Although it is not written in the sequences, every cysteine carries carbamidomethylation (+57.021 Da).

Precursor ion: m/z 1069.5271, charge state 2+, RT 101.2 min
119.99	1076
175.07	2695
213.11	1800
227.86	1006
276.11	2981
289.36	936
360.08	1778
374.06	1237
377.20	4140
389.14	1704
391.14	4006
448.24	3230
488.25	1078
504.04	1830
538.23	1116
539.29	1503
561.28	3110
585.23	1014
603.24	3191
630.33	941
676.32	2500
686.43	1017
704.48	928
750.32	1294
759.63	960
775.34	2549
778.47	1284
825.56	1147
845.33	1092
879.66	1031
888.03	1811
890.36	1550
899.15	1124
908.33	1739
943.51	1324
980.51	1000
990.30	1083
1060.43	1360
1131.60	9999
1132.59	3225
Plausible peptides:
1) VLM[Oxidation]QDFTGVPCVVDLAAMR, probability 99%
Chemical formula: C92H152N24O28S3 | Matched intensity: 60% | Bonds covered: 13 of 18
Explained peaks:
Imm-F: 119.99
y1+: 175.07
b2+: 213.11
b3+: 360.08
y3+: 377.20
y4+: 448.24
b4+: 488.25
y5+: 561.28
b5-H2O+: 585.23
b5+: 603.24
y6+: 676.32
b6+: 750.32
y7+: 775.34
b8-H2O+: 890.36
b8+: 908.33
precursor-H2O++: 1060.43
y10+: 1131.60
y10+ M+1: 1132.59

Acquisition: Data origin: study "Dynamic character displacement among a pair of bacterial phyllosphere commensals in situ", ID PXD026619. Organisms in this study: Rhizobium sp. Leaf68 and Sphingomonas sp. Leaf257. The digestion used trypsin. The peptide ions were fragmented by HCD; the mass spectrometer was Orbitrap Fusion. Expect fragment mass errors of up to 0.5 m/z.